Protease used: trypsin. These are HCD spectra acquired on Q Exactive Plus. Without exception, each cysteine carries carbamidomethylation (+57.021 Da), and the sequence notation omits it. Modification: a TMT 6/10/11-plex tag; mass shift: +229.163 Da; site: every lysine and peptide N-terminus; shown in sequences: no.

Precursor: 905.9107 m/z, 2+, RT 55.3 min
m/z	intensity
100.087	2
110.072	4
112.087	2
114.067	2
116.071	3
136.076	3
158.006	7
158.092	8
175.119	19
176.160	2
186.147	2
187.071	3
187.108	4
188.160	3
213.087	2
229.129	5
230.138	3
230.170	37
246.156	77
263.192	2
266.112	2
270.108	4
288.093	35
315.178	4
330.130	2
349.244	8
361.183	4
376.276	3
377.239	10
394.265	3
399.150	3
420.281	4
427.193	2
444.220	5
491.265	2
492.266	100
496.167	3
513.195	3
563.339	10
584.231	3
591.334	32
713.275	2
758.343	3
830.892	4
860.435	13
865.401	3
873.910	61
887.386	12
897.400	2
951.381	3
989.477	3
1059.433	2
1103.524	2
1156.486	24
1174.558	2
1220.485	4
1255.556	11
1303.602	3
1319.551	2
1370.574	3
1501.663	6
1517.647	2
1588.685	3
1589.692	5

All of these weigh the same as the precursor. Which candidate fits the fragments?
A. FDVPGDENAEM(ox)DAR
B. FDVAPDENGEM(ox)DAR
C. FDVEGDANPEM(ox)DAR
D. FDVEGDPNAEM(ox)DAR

The answer is A.

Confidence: firm, 99%
Annotated peaks:
* 112.087 = immonium R-NH3
* 158.092 = y1-NH3
* 175.119 = y1
* 187.071 = internal DA
* 229.129 = y2-NH3
* 230.170 = tag ion
* 246.156 = y2
* 270.108 = internal PGD
* 349.244 = a1
* 361.183 = y3
* 377.239 = b1
* 399.150 = internal PGDE
* 444.220 = y4-CH4SO
* 492.266 = b2
* 513.195 = internal PGDEN
* 563.339 = a3
* 584.231 = internal PGDENA
* 591.334 = b3
* 758.343 = y7-CH4SO
* 860.435 = b6
* 873.910 = prec-CH4SO++
* 887.386 = y8-CH4SO
* 897.400 = prec-NH3++
* 951.381 = y8
* 989.477 = b7
* 1059.433 = y10-CH4SO
* 1103.524 = b8
* 1156.486 = y11-CH4SO
* 1174.558 = b9
* 1220.485 = y11
* 1255.556 = y12-CH4SO
* 1303.602 = b10
* 1319.551 = y12
* 1370.574 = y13-CH4SO
* 1501.663 = b12-CH4SO